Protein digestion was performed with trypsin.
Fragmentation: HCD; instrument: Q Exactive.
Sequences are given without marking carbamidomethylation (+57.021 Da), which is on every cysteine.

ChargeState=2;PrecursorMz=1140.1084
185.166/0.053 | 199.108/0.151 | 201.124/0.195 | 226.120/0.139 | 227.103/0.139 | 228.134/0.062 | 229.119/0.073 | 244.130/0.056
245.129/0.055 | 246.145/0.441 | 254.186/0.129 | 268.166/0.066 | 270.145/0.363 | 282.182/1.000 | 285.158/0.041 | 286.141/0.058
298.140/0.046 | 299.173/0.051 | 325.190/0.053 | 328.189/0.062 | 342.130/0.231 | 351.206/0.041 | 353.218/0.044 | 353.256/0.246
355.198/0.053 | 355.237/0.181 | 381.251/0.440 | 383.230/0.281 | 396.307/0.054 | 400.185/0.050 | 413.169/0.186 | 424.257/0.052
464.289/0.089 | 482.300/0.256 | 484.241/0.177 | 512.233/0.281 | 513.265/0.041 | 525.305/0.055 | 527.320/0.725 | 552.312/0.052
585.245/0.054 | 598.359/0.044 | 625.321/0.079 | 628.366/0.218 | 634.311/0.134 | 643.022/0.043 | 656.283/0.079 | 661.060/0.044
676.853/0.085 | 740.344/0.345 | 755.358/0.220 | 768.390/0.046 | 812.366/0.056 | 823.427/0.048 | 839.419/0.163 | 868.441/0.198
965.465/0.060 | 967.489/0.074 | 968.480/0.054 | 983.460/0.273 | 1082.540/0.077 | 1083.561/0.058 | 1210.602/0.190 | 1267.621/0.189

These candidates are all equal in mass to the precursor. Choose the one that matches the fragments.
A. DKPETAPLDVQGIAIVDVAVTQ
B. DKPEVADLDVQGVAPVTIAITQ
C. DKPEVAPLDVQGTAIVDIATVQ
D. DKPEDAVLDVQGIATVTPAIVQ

D.

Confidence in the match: 99%
Fragment matches: 226.120 = b2-H2O | 227.103 = b2-NH3 | 228.134 = y2-H2O | 229.119 = y2-NH3 | 244.130 = b2 | 246.145 = y2 | 270.145 = internal TPA | 282.182 = internal PAI | 285.158 = internal VQG | 286.141 = internal DAV | 299.173 = internal QGI | 328.189 = internal VLD | 342.130 = internal PED | 355.198 = internal KPE | 381.251 = internal PAIV | 383.230 = internal TPAI | 400.185 = internal DVQG | 413.169 = internal PEDA | 512.233 = internal PEDAV | 527.320 = y5 | 585.245 = b5 | 625.321 = internal PEDAVL | 628.366 = y6 | 634.311 = b12++ | 656.283 = b6 | 755.358 = b7 | 768.390 = b15-NH3++ | 868.441 = b8 | 965.465 = b9-H2O | 983.460 = b9 | 1082.540 = b10 | 1210.602 = b11 | 1267.621 = b12